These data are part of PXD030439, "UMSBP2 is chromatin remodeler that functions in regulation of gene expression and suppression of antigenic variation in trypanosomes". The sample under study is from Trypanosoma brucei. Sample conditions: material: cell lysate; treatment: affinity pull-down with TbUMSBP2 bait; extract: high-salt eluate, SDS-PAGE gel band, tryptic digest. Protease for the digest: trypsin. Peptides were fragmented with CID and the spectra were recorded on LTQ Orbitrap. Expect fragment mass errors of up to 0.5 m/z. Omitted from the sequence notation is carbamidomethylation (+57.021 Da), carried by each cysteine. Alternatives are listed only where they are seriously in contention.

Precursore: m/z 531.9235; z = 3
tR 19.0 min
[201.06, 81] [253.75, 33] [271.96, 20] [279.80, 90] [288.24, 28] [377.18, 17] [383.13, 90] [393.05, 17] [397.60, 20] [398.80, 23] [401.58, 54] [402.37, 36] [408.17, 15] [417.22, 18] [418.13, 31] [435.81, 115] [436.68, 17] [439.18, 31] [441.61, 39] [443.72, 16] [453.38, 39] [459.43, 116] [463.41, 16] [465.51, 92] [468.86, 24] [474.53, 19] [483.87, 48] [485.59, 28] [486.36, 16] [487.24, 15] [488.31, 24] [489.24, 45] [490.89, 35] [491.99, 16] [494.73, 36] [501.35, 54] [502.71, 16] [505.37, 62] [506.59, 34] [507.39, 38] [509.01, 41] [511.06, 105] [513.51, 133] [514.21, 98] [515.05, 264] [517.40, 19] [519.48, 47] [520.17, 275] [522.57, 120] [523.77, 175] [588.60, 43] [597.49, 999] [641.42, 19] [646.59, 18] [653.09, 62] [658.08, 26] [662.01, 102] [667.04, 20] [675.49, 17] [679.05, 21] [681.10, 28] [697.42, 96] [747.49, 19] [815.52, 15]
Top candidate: EAAEFEDEDRKVR
Confidence: firm
Modified residues: none
Intensity explained: 55%
Bond coverage: 6 of 12
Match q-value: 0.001
Species: Trypanosoma brucei
Neutral mass: 1592.749 Da
Fragment ions: b2 (201.06) | y4^2 (279.80) | b4-18 (383.13) | y7^2 (459.43) | y11^3 (465.51) | y8-18^2 (515.05) | a5 (520.17) | y8^2 (523.77) | y9^2 (597.49) | y10^2 (662.01) | y11^2 (697.42)